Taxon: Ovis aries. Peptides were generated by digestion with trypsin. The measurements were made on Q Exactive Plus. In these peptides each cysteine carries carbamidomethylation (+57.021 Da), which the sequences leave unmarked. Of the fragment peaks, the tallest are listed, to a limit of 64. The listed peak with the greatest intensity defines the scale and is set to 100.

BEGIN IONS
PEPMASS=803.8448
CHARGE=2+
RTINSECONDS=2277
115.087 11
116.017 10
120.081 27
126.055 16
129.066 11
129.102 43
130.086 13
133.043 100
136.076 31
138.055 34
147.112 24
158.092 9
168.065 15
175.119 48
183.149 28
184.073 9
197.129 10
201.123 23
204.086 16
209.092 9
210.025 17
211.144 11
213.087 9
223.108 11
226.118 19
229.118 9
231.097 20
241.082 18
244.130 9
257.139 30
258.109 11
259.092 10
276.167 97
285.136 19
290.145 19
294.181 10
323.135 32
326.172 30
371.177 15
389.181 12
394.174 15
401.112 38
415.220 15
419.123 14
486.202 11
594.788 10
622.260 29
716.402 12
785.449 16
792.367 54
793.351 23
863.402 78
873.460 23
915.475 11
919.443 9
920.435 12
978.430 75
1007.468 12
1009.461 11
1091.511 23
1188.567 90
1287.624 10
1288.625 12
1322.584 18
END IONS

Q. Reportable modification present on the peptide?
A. No, nothing to report.

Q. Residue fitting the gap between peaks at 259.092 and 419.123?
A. gap=160.031; residue=cysteine (C) with carbamidomethylation; residue mass=160.031

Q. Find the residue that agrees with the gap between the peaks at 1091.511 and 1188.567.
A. gap=97.056; residue=proline (P); residue mass=97.053

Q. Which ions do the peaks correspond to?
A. 175.119: y1 +R, 276.167: y2 +T, 622.260: y5 +CAD, 792.367: y7 +GL, 863.402: y8 +A, 978.430: y9 +D, 1091.511: y10 +L, 1188.567: y11 +P, 594.788: y11^2, 259.092: b2 +EE, 419.123: b3 +C, 158.092: y1-17, 241.082: b2-18, 401.112: b3-18, 231.097: a2, 129.066: int AG, 183.149: int PL-28, 201.123: int LD-28, 211.144: int PL, 229.118: int LD, 326.172: int PLD, 371.177: int CPL, 486.202: int CPLD, 133.043: immonium C(cam)

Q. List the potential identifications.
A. {"EECPLDAGLCADTR": "99%"}

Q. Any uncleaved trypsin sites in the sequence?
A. No missed cleavages.